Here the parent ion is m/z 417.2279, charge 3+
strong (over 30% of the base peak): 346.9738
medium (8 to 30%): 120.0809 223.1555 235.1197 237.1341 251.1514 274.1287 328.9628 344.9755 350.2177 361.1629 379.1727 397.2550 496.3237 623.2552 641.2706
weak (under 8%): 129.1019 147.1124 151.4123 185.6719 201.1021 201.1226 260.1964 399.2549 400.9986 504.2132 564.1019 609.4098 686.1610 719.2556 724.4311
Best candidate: HPGSFDIVHIK (99%)
Molecular formula: C58H88N16O15
Mass error: +0.3 ppm
Matched intensity: 41%
Cleavages seen: 8 of 10
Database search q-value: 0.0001
Residues the ladder does not order: H1-P2, G3-S4
What each peak is: 235.1197 = b2; 120.0809 = immonium F; 496.3237 = y4; 397.2550 = y3; 623.2552 = b6-H2O; 379.1727 = b4; 350.2177 = internal IVH; 641.2706 = b6; 361.1629 = b4-H2O; 274.1287 = b3-H2O; 260.1964 = y2; 129.1019 = y1-H2O; 147.1124 = y1; 609.4098 = y5; 724.4311 = y6

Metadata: The study's record names Spodoptera frugiperda and Trichoplusia ni. Sample conditions: strain: High Five; material: cells; extract: tryptic peptides, high pH reversed-phase prefractionated; method: MaxQuant Andromeda peak list, HCD FTMS. Protease: trypsin. Peaks come from MaxQuant's processed lists, in which most multiply charged fragments are given as 1+.